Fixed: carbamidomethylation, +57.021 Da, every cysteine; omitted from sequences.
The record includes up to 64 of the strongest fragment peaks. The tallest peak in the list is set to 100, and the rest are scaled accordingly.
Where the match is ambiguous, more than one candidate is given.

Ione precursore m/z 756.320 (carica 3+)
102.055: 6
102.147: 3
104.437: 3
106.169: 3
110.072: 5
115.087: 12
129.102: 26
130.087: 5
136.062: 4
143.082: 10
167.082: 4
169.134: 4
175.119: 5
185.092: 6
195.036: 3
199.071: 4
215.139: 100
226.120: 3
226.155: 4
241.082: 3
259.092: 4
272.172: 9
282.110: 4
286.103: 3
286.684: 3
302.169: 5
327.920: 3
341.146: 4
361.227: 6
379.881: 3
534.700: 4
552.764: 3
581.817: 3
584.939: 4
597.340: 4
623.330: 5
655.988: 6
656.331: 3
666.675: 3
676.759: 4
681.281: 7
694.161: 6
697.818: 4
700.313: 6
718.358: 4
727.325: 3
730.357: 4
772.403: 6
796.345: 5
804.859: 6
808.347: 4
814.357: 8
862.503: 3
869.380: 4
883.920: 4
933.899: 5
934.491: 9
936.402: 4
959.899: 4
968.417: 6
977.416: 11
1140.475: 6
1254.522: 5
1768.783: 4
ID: unidentified

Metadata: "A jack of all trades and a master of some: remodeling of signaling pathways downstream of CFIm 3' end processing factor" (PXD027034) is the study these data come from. The sample was obtained from Homo sapiens. Mass spectrometer used: Q Exactive HF.